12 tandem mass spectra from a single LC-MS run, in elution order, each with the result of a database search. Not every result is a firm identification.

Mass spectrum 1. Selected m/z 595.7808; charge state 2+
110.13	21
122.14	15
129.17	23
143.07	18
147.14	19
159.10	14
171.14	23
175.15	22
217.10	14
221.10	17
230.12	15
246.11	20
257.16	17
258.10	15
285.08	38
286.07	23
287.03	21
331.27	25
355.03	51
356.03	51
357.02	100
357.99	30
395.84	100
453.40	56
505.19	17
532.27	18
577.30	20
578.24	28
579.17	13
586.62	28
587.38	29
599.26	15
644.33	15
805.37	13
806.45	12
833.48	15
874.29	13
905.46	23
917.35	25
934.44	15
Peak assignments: nothing assigned
Top candidate: not identified
Observed mass: 1189.547 Da

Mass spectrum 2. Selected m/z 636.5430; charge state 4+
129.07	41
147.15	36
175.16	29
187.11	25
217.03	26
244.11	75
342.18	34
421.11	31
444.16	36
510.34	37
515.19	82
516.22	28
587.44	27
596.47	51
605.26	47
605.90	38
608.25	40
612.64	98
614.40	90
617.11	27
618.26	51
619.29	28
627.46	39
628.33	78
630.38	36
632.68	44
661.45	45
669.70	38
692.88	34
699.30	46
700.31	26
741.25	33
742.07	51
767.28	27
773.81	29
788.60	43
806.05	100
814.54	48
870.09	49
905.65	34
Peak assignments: nothing assigned
Top candidate: no peptide assigned
Observed mass: 2542.143 Da

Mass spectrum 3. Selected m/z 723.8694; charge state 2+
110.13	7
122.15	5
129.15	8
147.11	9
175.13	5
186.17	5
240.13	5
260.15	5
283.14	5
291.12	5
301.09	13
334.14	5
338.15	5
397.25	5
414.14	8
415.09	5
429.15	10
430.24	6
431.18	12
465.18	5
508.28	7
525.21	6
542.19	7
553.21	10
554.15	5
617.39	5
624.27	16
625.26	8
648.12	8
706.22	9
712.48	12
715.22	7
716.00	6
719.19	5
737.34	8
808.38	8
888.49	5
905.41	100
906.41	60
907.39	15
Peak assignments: nothing assigned
Top candidate: unidentified
Observed mass: 1445.724 Da

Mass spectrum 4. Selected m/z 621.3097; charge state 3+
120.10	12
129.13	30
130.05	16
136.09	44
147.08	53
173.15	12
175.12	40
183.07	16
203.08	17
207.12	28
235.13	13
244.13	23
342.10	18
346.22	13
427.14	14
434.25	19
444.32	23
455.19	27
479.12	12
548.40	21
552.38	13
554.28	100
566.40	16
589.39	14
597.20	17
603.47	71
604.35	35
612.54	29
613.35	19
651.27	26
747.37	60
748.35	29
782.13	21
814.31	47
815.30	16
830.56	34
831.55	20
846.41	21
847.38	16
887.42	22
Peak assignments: 147.08 y1 +K, 346.22 y3 +AK, 589.39 y5 +NE, 747.37 y7 +GT, 846.41 y8 +V, 603.47 y11(2+) +PVY, 782.13 y14(2+) +DEL, 830.56 y15(2+) +P, 554.28 y15(3+), 203.08 b2 +DS, 427.14 b8(2+), 175.12 a2, 136.09 imm(Y), 748.35 y7 isotope
Top candidate: DSPDELPVYVGTNEAKK (98%)
Mass error: -1.7 ppm; Intensity explained: 49%; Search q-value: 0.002; Observed mass: 1860.907 Da; Residues whose order the peaks leave open: D1-S2, D4-L6, P7-V8, G11-T12, N13-E14, A15-K16

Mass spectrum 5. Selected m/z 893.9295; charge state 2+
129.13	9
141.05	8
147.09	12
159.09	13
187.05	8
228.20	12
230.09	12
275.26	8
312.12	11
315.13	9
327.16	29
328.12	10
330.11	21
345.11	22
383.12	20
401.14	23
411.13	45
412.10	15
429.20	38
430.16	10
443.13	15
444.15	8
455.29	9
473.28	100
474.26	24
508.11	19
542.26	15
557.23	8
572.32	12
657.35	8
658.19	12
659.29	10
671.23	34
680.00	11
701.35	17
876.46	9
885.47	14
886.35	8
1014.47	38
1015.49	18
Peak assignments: nothing assigned
Top candidate: unidentified
Observed mass: 1785.844 Da

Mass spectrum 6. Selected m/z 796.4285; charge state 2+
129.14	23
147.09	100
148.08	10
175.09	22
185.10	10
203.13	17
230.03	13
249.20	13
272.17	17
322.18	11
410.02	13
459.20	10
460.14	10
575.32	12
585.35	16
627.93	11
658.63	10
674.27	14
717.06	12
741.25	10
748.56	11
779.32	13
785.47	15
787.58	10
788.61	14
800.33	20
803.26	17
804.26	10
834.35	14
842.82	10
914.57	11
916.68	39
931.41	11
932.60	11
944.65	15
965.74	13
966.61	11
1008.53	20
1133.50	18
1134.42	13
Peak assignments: nothing assigned
Top candidate: not identified
Observed mass: 1590.842 Da

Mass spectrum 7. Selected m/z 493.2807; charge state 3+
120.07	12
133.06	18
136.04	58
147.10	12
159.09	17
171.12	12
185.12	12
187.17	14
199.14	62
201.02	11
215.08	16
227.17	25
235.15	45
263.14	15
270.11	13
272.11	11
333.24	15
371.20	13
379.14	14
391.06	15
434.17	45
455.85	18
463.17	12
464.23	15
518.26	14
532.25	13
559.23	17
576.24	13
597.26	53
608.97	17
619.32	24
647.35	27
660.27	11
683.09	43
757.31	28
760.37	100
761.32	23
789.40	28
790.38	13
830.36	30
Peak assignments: nothing assigned
Top candidate: unidentified
Observed mass: 1476.820 Da

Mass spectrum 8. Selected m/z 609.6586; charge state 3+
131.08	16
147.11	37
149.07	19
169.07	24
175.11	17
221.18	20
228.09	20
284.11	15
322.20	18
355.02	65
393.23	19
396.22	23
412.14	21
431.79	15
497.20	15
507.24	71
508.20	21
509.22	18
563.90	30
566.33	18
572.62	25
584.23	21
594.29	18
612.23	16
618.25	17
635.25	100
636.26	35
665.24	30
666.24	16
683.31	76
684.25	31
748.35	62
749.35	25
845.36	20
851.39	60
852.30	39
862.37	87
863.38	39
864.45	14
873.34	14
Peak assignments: nothing assigned
Top candidate: no peptide assigned
Observed mass: 1825.954 Da

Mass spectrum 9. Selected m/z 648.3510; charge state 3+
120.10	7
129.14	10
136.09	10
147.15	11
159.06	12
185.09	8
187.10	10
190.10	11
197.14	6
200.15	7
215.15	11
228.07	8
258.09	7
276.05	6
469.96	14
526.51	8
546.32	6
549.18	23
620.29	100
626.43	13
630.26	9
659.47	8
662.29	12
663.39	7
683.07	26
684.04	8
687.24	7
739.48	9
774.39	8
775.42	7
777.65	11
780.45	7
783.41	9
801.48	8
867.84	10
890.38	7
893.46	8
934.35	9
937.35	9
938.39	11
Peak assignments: 147.15 y1 +K, 276.05 y2 +E, 662.29 y5 +C(cam)IL, 937.35 y7 +C(cam)D, 228.07 b2 +NL, 780.45 b7, 893.46 b8 +I, 129.14 y1-18, 258.09 y2-18, 200.15 a2, 663.39 y5 isotope
Top candidate: NLVKLDPILC(cam)DC(cam)ILEK (98%)
Mass error: +2.3 ppm; Intensity explained: 19%; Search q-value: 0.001; Observed mass: 1942.031 Da; Residues whose order the peaks leave open: N1-L2, V3-P7, C10-D11, C12-L14

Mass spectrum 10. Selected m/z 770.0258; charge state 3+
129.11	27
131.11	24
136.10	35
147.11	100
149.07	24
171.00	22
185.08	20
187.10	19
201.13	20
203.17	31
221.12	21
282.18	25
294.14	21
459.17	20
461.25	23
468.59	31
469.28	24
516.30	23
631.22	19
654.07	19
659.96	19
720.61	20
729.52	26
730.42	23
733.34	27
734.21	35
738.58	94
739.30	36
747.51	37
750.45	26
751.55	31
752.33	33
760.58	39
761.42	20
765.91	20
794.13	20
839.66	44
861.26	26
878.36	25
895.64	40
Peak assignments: 147.11 y1 +K, 294.14 y2 +F, 750.45 y6, 878.36 y7 +Q, 734.21 y12(2+), 839.66 y14(2+) +PN, 659.96 y17(3+) +PSD, 516.30 b5, 631.22 b6 +D, 129.11 y1-18, 733.34 y6-17
Top candidate: ESDPSDPNKDM(ox)VVQLIDDFK (80%); another sequence or form (20%)
Observed mass: 2307.056 Da

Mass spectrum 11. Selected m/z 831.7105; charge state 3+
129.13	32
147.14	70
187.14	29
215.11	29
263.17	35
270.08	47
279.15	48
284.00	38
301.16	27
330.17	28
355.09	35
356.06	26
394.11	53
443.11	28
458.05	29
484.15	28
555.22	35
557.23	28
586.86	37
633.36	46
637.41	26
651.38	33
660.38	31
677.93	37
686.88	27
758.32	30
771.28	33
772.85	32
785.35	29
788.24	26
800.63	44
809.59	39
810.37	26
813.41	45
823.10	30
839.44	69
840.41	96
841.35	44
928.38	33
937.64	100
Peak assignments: 279.15 y2 +M(ox)I, 394.11 y3 +D, 443.11 b4, 586.86 b11(2+), 651.38 b12(2+) +E, 686.88 b13(2+) +A, 772.85 b15(2+) +GD, 937.64 b18(2+) +VDD, 788.24 b7 or b22(3+)
Top candidate: DKAKEDTTGPEEAGDVDDLLDM(ox)I (90%)
Mass error: -0.6 ppm; Intensity explained: 25%; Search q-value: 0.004; Observed mass: 2492.110 Da; Residues whose order the peaks leave open: D1-K4, E5-E11, G14-D15, V16-D18, M22-I23

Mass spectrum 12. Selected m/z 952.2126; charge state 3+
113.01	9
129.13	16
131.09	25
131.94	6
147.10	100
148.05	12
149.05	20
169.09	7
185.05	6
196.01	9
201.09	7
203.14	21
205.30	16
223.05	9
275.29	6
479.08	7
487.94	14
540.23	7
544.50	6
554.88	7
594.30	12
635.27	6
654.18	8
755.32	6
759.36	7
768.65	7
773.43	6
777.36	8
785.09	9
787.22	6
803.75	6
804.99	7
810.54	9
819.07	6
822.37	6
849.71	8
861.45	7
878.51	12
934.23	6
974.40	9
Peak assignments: nothing assigned
Top candidate: none found
Observed mass: 2853.616 Da

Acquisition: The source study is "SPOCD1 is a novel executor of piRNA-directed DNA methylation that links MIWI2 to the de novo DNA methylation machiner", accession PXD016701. The sample was obtained from Mus musculus. The sample: material: foetal testis; time: embryonic day 16.5; genotype: Spocd1 HA-tagged (Spocd1HA/+); treatment: benzonase; extract: anti-HA immunoprecipitation. enzyme=trypsin. Instrument used: Orbitrap Fusion Lumos. Fragmentation used: HCD. Fragments were measured at unit resolution, so match them within 0.5 m/z.